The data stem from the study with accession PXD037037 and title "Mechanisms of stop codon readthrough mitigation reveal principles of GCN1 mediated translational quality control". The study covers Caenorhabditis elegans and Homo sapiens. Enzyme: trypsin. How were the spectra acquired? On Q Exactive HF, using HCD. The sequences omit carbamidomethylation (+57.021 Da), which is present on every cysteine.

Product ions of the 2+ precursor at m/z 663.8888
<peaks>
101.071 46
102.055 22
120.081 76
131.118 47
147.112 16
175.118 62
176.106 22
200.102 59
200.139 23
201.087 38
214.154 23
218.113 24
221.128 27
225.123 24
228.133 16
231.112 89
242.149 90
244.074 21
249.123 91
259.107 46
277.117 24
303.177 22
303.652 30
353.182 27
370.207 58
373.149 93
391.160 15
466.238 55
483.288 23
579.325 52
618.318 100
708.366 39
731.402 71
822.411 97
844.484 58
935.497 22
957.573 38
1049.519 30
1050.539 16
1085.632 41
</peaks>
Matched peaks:
- 175.118: y1 +R
- 618.318: y6
- 731.402: y7 +L
- 844.484: y8 +L
- 957.573: y9 +L
- 1085.632: y10 +Q
- 242.149: b2 +LQ
- 370.207: b3 +Q
- 483.288: b4 +L
- 225.123: b2-NH3
- 353.182: b3-NH3
- 214.154: a2
- 228.133: int(LGG)
- 101.071: Imm-Q
- 102.055: Imm-E
Peptide candidates:
1) LQQLLLGGELSR	almost certain
Monoisotopic mass: 1325.7667 Da | Error: -2.8 ppm | Explained intensity: 39% | Organism: Homo sapiens | Measured neutral mass: 1325.763 Da